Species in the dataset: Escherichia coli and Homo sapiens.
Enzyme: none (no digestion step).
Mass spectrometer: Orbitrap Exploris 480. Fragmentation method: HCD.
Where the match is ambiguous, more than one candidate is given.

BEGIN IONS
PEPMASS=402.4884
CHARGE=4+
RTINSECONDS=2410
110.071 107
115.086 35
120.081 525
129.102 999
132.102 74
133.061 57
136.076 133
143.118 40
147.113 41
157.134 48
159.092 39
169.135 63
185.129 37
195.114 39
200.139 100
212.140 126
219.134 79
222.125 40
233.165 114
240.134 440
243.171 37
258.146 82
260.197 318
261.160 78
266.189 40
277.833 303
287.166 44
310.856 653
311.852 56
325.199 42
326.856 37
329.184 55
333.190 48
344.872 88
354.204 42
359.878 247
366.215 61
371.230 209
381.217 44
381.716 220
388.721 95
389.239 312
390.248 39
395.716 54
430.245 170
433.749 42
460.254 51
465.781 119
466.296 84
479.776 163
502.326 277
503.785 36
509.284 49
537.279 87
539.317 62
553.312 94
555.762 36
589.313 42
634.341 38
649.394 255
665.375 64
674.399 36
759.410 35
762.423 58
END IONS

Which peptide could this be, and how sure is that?
AKEAHKPPVFIEKL, very strong

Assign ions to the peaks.
110.071 immonium H, 120.081 immonium F, 132.102 y1, 195.114 int. PP, 200.139 b2, 233.165 int. FI-28, 240.134 int. KE-18, 243.171 y2-17, 258.146 int. KE, 260.197 y2, 261.160 int. FI, 287.166 b8^3+, 325.199 y5^2+, 329.184 b3, 333.190 b6^2+, 366.215 y6-17^2+, 371.230 y3-18, 381.716 b7^2+, 389.239 y3, 430.245 b8^2+, 479.776 b9^2+, 502.326 y4, 509.284 a5, 537.279 b5, 553.312 b10^2+, 649.394 y5, 665.375 b6, 762.423 b7